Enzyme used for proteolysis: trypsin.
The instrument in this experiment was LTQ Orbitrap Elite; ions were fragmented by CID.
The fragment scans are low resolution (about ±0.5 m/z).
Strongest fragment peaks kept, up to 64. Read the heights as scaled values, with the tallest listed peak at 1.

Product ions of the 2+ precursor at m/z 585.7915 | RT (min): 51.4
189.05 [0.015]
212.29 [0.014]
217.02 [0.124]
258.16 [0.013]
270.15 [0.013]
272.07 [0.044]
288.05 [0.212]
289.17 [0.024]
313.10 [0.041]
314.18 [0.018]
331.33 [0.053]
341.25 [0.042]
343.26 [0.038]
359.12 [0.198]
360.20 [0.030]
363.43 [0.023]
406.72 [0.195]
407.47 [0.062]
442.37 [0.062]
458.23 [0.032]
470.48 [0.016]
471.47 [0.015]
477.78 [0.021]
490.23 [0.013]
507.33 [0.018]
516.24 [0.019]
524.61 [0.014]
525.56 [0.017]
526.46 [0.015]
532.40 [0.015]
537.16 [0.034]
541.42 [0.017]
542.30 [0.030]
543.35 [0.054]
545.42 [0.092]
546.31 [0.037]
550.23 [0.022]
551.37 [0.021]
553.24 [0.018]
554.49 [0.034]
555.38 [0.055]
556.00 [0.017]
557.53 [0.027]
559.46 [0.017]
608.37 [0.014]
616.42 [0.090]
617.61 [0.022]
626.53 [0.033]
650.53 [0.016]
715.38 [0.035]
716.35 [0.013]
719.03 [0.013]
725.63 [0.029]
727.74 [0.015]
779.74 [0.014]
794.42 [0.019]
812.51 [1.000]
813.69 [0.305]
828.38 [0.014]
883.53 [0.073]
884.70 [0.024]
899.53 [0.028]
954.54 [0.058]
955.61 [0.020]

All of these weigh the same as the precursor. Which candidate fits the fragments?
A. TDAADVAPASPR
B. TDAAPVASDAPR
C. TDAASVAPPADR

Chosen: B (TDAAPVASDAPR). b and y ions matched: 11 for A, 19 for B and 16 for C.

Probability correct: 99%
Peak identities:
* 217.02 = b2
* 272.07 = y2
* 288.05 = b3
* 331.33 = a4
* 341.25 = b4-H2O
* 343.26 = y3
* 359.12 = b4
* 360.20 = b4 M+1
* 406.72 = y8++
* 442.37 = y9++
* 458.23 = y4
* 477.78 = y10++
* 545.42 = y5
* 546.31 = y5 M+1
* 555.38 = b6
* 616.42 = y6
* 617.61 = y6 M+1
* 626.53 = b7
* 715.38 = y7
* 716.35 = y7 M+1
* 812.51 = y8
* 813.69 = y8 M+1
* 883.53 = y9
* 884.70 = y9 M+1
* 899.53 = b10
* 954.54 = y10
* 955.61 = y10 M+1